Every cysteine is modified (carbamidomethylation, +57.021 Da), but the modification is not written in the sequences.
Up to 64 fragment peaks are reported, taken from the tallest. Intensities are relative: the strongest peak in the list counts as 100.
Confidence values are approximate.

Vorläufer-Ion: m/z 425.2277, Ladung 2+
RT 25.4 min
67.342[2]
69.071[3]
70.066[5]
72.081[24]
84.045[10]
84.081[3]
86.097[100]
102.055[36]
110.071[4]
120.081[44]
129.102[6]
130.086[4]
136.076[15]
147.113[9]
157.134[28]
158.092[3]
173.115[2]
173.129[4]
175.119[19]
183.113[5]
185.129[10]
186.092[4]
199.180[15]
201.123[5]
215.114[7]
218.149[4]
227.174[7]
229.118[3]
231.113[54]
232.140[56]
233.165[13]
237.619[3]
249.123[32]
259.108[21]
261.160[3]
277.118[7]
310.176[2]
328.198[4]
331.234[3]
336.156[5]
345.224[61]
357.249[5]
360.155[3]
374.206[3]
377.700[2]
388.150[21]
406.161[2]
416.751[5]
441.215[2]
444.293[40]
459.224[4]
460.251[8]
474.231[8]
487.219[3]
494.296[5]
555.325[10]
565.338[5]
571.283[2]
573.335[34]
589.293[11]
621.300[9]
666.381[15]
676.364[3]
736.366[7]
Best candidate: EFEVIGR (firm)
Modified residues: none
Monoisotopic mass: 848.4392 Da
Mass error: +1.9 ppm
Explained intensity: 64%
Cleavages seen: 5 of 6
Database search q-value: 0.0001
Precursor neutral mass: 848.441 Da
Fragment ions:
| m/z | ion |
|---|---|
| 72.081 | imm(V) |
| 84.045 | imm(E-H2O) |
| 86.097 | imm(L/I) |
| 102.055 | a_1 |
| 120.081 | imm(F) |
| 158.092 | y_1-NH3 |
| 175.119 | y_1 |
| 201.123 | internal EV-CO |
| 215.114 | y_2-NH3 |
| 229.118 | internal EV |
| 232.140 | y_2 |
| 249.123 | a_2 |
| 259.108 | b_2-H2O |
| 277.118 | b_2 |
| 328.198 | y_3-NH3 |
| 345.224 | y_3 |
| 388.150 | b_3-H2O |
| 406.161 | b_3 |
| 444.293 | y_4 |
| 487.219 | b_4-H2O |
| 555.325 | y_5-H2O |
| 573.335 | y_5 |

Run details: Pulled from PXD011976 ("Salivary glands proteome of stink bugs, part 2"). The sample is from Nezara viridula. Salivary glands from four mature females dissected, crushed and sonicated in extraction buffer; reduced, alkylated, cleaned up with a 2D Clean-Up Kit, digested in solution with trypsin; LC-MS/MS on Q Exactive Plus, positive ion mode. Conditions of this sample: material: salivary glands; sex and stage: mature female; extract: soluble protein extract, trypsin digest. Protein digestion was performed with trypsin. The mass spectrometer used for acquisition was Q Exactive Plus.